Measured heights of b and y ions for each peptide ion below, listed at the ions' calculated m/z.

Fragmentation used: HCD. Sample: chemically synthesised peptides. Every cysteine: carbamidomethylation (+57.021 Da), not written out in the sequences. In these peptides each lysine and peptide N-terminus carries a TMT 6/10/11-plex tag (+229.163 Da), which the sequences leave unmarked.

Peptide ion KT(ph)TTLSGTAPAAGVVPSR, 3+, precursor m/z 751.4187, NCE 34
<pre>
175.12 [140] [y1]
294.22 [130] [b1++]
359.20 [270] [y3]
384.72 [210] [b2++]
427.25 [200] [y9++]
435.25 [40] [b3++]
458.27 [160] [y4]
462.77 [40] [y10++]
485.77 [40] [b4++]
542.31 [70] [b5++]
557.34 [40] [y5]
585.83 [30] [b6++]
587.43 [60] [b1]
614.36 [270] [y6]
641.86 [30] [y14++]
664.86 [50] [b8++]
685.40 [280] [y7]
692.38 [40] [y15++]
700.38 [150] [b9++]
742.91 [30] [y16++]
756.44 [250] [y8]
784.43 [40] [b11++]
848.46 [60] [b13++]
853.49 [999] [y9]
924.53 [190] [y10]
970.54 [30] [b4]
1025.57 [80] [y11]
1039.57 [40] [b17++]
1082.60 [170] [y12]
1083.62 [100] [b5]
1169.63 [260] [y13]
1282.71 [80] [y14]
1383.76 [70] [y15]
1484.81 [130] [y16]
1567.85 [30] [b11]
</pre>

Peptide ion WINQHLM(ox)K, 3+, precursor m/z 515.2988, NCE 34
<pre>
376.28 [329] [y1]
387.23 [88] [y4++]
416.25 [285] [b1]
454.75 [274] [b5++]
508.28 [33] [y6++]
511.29 [55] [b6++]
523.31 [220] [y2]
529.33 [318] [b2]
636.40 [187] [y3]
643.38 [615] [b3]
771.44 [999] [b4]
773.45 [77] [y4]
908.49 [77] [b5]
</pre>

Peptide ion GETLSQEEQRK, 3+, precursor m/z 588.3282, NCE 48
<pre>
287.19 [230] [b1]
330.72 [250] [y3++]
376.28 [889] [y1]
416.23 [599] [b2]
517.28 [999] [b3]
630.37 [460] [b4]
717.40 [270] [b5]
845.46 [130] [b6]
1133.61 [100] [y7]
</pre>

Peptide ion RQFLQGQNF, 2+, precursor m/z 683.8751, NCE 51
<pre>
166.09 [333] [y1]
280.13 [61] [y2]
386.27 [999] [b1]
387.74 [121] [b4++]
451.77 [151] [b5++]
480.28 [121] [b6++]
514.33 [303] [b2]
661.40 [424] [b3]
774.48 [454] [b4]
902.54 [212] [b5]
959.56 [151] [b6]
</pre>

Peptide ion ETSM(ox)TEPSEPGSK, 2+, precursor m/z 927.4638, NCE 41
<pre>
359.21 [290] [b1]
376.28 [160] [y1]
460.26 [210] [b2]
463.31 [80] [y2]
520.33 [60] [y3]
547.29 [190] [b3]
617.38 [999] [y4]
694.33 [30] [b4]
746.42 [70] [y5]
795.38 [20] [b5]
833.46 [70] [y6]
924.42 [40] [b6]
930.51 [390] [y7]
1059.55 [80] [y8]
1160.60 [20] [y9]
</pre>

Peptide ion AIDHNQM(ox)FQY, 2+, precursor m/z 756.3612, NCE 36
<pre>
182.08 [40] [y1]
301.21 [130] [b1]
310.14 [40] [y2]
390.71 [749] [b5++]
414.29 [110] [b2]
454.74 [999] [b6++]
528.26 [500] [b7++]
529.32 [879] [b3]
601.79 [100] [b8++]
666.38 [460] [b4]
780.42 [340] [b5]
908.48 [180] [b6]
1055.51 [30] [b7]
1202.58 [10] [b8]
</pre>